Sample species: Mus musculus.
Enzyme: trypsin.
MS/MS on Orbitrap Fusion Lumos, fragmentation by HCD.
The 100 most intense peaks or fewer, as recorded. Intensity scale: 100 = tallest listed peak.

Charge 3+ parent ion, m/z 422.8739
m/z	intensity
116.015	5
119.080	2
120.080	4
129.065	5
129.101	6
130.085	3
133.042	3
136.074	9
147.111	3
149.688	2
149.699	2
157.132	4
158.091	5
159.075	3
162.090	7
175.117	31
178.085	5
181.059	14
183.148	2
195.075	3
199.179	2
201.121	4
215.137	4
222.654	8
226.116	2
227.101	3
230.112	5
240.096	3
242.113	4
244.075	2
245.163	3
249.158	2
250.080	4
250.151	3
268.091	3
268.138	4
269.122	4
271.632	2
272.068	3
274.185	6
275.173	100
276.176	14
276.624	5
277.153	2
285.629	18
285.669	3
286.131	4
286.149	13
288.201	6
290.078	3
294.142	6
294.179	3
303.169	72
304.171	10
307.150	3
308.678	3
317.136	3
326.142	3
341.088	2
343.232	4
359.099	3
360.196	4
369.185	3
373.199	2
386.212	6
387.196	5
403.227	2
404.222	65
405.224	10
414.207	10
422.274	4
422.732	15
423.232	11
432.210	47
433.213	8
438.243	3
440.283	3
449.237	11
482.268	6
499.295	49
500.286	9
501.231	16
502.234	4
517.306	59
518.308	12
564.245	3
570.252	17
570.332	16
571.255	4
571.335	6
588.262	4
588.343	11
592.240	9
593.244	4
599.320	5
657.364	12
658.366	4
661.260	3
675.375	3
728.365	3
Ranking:
- [+26.0157]-YLEC[+57.0215]SALTQR: good, 90%
Precursor error: -6.0 ppm
Matched intensity: 66%
Cleavages seen: 7 of 9
Precursor neutral mass: 1265.600 Da
Residues the ladder does not order: Y1-L2, T8-Q9
Explained peaks: a2 at 275.17, b2 at 303.17, y3 at 404.22, y4 at 517.31, y4-H2O at 499.30, b3 at 432.21, y1 at 175.12, y5-H2O at 570.33, a2 13C at 276.18, y2-NH3 at 286.15, y4 13C at 518.31, y6-H2O at 657.36, y5 at 588.34, b2 13C at 304.17, y3 13C at 405.22, b4 at 592.24, imm Y at 136.07, b3 13C at 433.21, a1 at 162.09, y3-H2O at 386.21, y5-H2O 13C at 571.34, TQ internal at 230.11, y1-NH3 at 158.09, y3-NH3 at 387.20, y6-H2O 13C at 658.37, LT internal at 215.14, b4 13C at 593.24, a4 at 564.25, EC[+57.0215]-H2O internal at 272.07, b5-H2O at 661.26, y4-H2O++ at 250.15, y6 at 675.38, imm C(cam) at 133.04, y5-H2O++ at 285.67, EC[+57.0215] internal at 290.08, SA internal at 159.08